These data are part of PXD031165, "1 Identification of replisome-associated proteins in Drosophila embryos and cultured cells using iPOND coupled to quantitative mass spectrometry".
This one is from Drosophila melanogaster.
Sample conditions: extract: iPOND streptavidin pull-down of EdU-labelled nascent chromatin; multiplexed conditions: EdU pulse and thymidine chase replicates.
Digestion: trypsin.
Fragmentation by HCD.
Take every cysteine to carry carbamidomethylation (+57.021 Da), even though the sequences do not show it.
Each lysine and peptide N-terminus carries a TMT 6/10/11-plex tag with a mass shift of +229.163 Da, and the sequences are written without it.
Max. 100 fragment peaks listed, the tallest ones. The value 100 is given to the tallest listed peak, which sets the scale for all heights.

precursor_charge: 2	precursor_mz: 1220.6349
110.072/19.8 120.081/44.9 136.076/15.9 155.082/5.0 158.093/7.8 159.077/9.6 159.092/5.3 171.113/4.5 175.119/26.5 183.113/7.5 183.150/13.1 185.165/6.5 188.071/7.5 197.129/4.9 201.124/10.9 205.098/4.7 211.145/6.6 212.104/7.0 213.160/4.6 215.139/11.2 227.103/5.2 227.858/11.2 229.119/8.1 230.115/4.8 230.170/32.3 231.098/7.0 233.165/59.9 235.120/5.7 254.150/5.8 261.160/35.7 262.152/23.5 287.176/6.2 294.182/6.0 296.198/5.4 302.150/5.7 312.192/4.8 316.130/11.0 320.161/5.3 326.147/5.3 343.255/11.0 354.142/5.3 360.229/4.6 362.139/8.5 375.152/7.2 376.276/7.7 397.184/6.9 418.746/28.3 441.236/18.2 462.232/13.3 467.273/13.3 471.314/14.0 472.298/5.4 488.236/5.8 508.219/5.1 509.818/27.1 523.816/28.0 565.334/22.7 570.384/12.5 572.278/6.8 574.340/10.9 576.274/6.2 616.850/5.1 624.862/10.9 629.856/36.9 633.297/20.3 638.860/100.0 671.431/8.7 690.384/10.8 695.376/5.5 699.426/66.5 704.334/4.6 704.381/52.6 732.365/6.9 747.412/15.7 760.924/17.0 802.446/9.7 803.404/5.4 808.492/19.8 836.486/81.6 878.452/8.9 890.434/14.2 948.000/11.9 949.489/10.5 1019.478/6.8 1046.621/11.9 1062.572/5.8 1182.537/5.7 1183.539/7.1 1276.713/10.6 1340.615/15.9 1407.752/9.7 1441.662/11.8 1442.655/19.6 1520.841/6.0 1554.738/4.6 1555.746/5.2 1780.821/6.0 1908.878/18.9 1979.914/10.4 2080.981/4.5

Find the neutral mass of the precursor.
It comes to 2439.255 Da, via (m/z − 1.00728) × 2.

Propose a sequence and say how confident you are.
LQVEHPITEMITGTDLVEW
Confidence: 0.99
Not ruled out: none close

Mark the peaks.
| m/z | ion |
|---|---|
| 110.07 | imm H |
| 159.09 | imm W |
| 205.10 | y1 |
| 230.17 | tag ion |
| 294.18 | int(PIT-H2O) |
| 312.19 | int(PIT) |
| 316.13 | y2-H2O |
| 343.26 | b1 |
| 362.14 | int(TEM) |
| 375.15 | int(TGTD) |
| 441.24 | int(PITE) |
| 471.31 | b2 |
| 570.38 | b3 |
| 572.28 | int(PITEM) |
| 629.86 | b9-H2O++ |
| 638.86 | b9++ |
| 671.43 | a4 |
| 695.38 | b10-H2O++ |
| 699.43 | b4 |
| 704.38 | b10++ |
| 760.92 | b11++ |
| 802.45 | b12-H2O++ |
| 808.49 | a5 |
| 836.49 | b5 |
| 948.00 | b15++ |
| 1046.62 | b7 |
| 1276.71 | b9 |
| 1407.75 | b10 |
| 1520.84 | b11 |
| 2080.98 | y18-NH3 |